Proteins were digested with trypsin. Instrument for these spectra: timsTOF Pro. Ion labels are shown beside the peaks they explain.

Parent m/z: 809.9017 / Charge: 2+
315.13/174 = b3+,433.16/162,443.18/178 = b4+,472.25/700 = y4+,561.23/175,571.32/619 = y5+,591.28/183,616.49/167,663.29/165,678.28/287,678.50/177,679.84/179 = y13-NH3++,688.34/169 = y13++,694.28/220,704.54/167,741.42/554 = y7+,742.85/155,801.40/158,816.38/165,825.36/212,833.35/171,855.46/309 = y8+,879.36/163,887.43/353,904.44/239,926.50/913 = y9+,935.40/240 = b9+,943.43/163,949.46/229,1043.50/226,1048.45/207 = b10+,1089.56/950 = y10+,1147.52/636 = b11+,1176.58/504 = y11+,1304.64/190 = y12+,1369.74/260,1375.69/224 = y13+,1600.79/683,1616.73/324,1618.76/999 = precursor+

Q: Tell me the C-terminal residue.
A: Arginine (R)

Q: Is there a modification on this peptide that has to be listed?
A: The answer is no.

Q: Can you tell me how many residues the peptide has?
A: A total of 15 residues.

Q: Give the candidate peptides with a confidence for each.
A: NEAQSYANGIVPEAR, probability 0.90

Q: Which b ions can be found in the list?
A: b3, b4, b9, b10 and b11.